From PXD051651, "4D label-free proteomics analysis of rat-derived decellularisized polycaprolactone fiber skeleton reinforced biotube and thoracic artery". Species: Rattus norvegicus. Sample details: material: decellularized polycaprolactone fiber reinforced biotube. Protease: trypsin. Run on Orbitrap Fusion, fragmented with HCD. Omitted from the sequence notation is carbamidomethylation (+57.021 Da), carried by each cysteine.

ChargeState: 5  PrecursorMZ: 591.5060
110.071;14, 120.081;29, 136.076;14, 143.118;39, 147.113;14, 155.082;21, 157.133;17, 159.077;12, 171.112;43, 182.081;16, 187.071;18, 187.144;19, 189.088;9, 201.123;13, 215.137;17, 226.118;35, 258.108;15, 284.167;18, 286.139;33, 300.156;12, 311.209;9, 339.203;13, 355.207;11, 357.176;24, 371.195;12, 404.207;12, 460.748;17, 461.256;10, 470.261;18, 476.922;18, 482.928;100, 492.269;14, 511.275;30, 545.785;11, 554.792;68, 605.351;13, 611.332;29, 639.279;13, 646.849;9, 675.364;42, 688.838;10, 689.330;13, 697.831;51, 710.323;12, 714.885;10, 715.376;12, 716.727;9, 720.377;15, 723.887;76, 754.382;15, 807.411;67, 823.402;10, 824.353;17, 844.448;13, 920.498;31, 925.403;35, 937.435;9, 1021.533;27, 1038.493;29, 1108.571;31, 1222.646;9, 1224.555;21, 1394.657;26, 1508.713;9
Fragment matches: 147.113: y1; 284.167: y2; 355.207: y3; 492.269: y4; 605.351: y5; 720.377: y6; 807.411: y7; 404.207: y7++; 920.498: y8; 460.748: y8++; 1021.533: y9; 511.275: y9++; 1108.571: y10; 554.792: y10++; 611.332: y11++; 646.849: y12++; 675.364: y13++; 723.887: y14++; 482.928: y14+++; 171.112: b2; 286.139: b3; 357.176: b4; 470.261: b5; 1394.657: b14; 697.831: b14++; 754.382: b15++; 545.785: y10-H2O++; 714.885: y14-H2O++; 715.376: y14-NH3++; 143.118: a2; 155.082: int PG; 159.077: int AS; 187.071: int AD; 187.144: int LT-CO; 189.088: int ST; 201.123: int LS; 215.137: int LT; 226.118: int PGA; 258.108: int ADA; 300.156: int DAL; 339.203: int LPGA; 371.195: int ADAL; 110.071: H immonium
Assignment: VADALTNAASHLDDLPGALSTLSDLHAHK (confidence 99%)
Calculated monoisotopic mass: 2952.4941 Da
Precursor error: -0.2 ppm
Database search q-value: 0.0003